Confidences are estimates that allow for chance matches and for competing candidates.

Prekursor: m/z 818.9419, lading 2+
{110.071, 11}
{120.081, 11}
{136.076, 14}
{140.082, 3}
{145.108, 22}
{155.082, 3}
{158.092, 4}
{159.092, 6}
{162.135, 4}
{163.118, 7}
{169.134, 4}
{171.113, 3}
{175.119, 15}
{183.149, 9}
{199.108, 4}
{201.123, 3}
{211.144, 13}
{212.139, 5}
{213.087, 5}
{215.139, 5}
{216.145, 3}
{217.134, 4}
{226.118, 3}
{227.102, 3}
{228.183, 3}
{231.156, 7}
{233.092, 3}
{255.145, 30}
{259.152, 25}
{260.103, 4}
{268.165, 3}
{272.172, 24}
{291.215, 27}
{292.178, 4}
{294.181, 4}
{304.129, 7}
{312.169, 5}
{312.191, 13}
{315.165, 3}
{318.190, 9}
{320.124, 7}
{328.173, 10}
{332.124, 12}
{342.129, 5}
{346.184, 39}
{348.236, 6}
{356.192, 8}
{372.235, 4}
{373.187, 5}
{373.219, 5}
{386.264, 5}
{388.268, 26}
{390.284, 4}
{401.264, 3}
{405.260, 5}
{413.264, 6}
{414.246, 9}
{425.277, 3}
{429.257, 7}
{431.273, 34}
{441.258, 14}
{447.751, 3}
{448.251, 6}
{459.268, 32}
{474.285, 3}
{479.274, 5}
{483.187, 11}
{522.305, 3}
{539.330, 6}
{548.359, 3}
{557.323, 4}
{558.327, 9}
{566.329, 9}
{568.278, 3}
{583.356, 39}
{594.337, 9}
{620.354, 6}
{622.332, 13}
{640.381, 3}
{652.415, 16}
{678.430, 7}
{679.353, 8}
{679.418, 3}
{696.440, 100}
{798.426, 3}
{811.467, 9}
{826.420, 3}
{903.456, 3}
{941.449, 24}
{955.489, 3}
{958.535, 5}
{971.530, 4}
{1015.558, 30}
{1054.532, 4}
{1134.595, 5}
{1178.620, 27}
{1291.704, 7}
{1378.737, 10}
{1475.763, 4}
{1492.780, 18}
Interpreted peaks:
m/z 120.081: immonium F
m/z 136.076: immonium Y
m/z 145.108: tag ion
m/z 158.092: y1-17
m/z 171.113: internal TP-28
m/z 175.119: y1
m/z 183.149: internal IP-28
m/z 199.108: internal TP
m/z 201.123: internal SL
m/z 211.144: internal IP
m/z 215.139: internal LT
m/z 231.156: a1
m/z 255.145: y2-17
m/z 259.152: b1
m/z 272.172: y2
m/z 294.181: internal PLT-18
m/z 312.191: internal PLT
m/z 318.190: a2
m/z 320.124: internal GFD
m/z 328.173: b2-18
m/z 346.184: b2
m/z 356.192: y3-17
m/z 373.219: y3
m/z 425.277: internal IPLT
m/z 431.273: a3
m/z 441.258: b3-18
m/z 459.268: b3
m/z 483.187: internal YGFD
m/z 566.329: y5-17
m/z 583.356: y5
m/z 594.337: a4
m/z 622.332: b4
m/z 678.430: y6-18
m/z 679.353: b5
m/z 679.418: y6-17
m/z 696.440: y6
m/z 798.426: a6
m/z 811.467: y7
m/z 826.420: b6
m/z 941.449: b7
m/z 958.535: y8
m/z 1015.558: y9
m/z 1054.532: b8
m/z 1178.620: y10
m/z 1291.704: y11
m/z 1378.737: y12
Best hit: (itraq4)-NSLYGFDIPLTPR - 0.99
Theoretical neutral mass: 1635.8742 Da
Mass error: -3.0 ppm
Share of listed intensity explained: 68%
Protein's organism: Mus musculus

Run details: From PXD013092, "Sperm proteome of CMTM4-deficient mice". Sample origin: Mus musculus. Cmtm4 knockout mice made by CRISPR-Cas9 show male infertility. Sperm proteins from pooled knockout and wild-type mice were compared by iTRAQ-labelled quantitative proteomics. Conditions of this sample: material: sperm; itraq mix: Cmtm4 knockout and wild type. Protease used: trypsin. MS/MS acquired on Q Exactive.